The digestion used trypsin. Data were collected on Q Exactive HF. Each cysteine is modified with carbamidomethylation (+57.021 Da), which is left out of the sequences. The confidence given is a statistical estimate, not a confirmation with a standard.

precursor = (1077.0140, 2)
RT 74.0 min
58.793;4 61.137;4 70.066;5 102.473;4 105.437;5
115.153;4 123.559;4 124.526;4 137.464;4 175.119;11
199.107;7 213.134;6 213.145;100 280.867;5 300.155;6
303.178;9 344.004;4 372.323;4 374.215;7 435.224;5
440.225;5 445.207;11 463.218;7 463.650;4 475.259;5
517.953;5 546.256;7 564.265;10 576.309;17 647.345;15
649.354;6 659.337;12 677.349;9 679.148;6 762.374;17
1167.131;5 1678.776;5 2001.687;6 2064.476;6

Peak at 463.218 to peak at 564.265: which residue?
The interval measures 101.047 and matches threonine (T), residue mass 101.048.

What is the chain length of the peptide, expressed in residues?
Its length is 20 residues.

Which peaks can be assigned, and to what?
y1 at 175.12 | y2 at 303.18 | y3 at 374.22 | y4 at 475.26 | y5 at 576.31 | y6 at 647.35 | y7 at 762.37 | b2 at 199.11 | b3 at 300.16 | b4 at 463.22 | b5 at 564.27 | b6 at 677.35 | b4-H2O at 445.21 | b5-H2O at 546.26 | b6-H2O at 659.34 | a4 at 435.22 | a6 at 649.35 | imm(P) at 70.07

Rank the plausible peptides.
TPTYTLSEGCPIADATTAQR - firm

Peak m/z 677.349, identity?
You are looking at b6 at m/z 677.349, which corresponds to the first 6 residues (TPTYTL), charge 1+.

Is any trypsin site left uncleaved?
Missed sites: 0.

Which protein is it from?
Catalase (CNAG_05256, J9VJW0), residues 5 to 24.